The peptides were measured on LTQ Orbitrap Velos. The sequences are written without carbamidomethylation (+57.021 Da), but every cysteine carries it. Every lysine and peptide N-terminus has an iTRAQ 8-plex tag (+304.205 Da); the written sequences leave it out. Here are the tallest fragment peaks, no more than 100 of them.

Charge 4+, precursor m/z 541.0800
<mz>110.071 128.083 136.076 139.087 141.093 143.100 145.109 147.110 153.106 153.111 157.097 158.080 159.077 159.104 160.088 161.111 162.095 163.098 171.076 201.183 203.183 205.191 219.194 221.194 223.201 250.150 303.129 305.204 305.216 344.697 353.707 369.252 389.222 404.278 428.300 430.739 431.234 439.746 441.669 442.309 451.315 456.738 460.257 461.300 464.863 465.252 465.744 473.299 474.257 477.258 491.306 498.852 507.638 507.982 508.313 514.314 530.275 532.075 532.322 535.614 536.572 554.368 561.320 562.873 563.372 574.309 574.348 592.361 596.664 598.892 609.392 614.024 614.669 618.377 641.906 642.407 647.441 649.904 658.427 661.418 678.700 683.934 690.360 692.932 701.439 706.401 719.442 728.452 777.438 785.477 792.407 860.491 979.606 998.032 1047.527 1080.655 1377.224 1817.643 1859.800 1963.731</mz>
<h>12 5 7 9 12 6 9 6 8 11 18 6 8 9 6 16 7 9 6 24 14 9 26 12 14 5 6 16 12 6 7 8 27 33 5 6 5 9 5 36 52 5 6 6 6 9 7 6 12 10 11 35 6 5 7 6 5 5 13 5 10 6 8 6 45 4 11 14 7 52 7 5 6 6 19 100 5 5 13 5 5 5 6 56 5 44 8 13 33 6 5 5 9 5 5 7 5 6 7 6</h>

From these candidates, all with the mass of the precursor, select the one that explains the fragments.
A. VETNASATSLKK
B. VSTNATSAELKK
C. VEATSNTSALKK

VSTNATSAELKK, listed as B. b and y ions matched: 4 for A, 14 for B and 4 for C.

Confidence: firm
Annotated peaks:
ion	m/z
y1	451.32
y2^2	442.31
y3^2	498.85
y4^2	563.37
y5^2	598.89
y6^2	642.41
y7^2	692.93
y8^2	728.45
y9^2	785.48
b1	404.28
b2	491.31
b3	592.36
b4	706.40
b5	777.44
y4-H2O^2	554.37
y7-H2O^2	683.93
y8-H2O^2	719.44
b2-H2O	473.30
b3-H2O	574.35
precursor-H2O^4	536.57
internal-SA	159.08
internal-STN	303.13
cleaved tag	305.22